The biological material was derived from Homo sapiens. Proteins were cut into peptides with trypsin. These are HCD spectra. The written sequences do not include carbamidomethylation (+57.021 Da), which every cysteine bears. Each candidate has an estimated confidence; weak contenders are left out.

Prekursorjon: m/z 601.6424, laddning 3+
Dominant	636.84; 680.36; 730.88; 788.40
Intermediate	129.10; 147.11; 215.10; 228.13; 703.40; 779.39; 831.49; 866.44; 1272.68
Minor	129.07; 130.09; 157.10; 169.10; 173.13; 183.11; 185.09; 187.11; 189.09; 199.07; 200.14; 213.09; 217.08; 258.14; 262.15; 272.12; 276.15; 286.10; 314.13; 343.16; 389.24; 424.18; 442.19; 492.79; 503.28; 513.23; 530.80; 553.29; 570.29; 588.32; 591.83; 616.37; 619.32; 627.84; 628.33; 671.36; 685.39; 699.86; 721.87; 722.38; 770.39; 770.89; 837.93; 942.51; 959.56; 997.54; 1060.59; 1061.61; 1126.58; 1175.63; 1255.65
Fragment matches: {"262.15": "y2 +SR", "959.56": "y8", "1060.59": "y9 +T", "530.80": "y9(2+)", "1175.63": "y10 +D", "588.32": "y10(2+)", "1272.68": "y11 +P", "636.84": "y11(2+)", "680.36": "y12(2+) +S", "730.88": "y13(2+) +T", "788.40": "y14(2+) +D", "837.93": "y15(2+) +V", "866.44": "y16(2+) +G", "129.07": "b2 +AG", "228.13": "b3 +V", "343.16": "b4 +D", "685.39": "y6-NH3", "1255.65": "y11-NH3", "627.84": "y11-H2O(2+)", "628.33": "y11-NH3(2+)", "671.36": "y12-H2O(2+)", "721.87": "y13-H2O(2+)", "722.38": "y13-NH3(2+)", "779.39": "y14-H2O(2+)", "513.23": "b6-H2O", "200.14": "a3", "129.10": "internal GV-CO", "157.10": "internal GV", "185.09": "internal SP", "187.11": "internal VD-CO", "189.09": "internal TS", "199.07": "internal DT-H2O", "213.09": "internal PD", "215.10": "internal VD", "217.08": "internal DT", "258.14": "internal Q(+0.98)K", "272.12": "internal GVD", "314.13": "internal PDT"}
Best candidate: AGVDTSPDTQ(+0.98)KILVDSR
Reliability: 99%
Elemental formula: C75H127N21O30
Calculated mass: 1801.9058 Da
Backbone bonds with an ion: 10 of 16
Protein: Thioredoxin reductase 2, mitochondrial (TXNRD2, Q9NNW7)
Protein positions: 330-346
Protein's organism: Homo sapiens
Stretches of unproven order: Q10-D15, S16-R17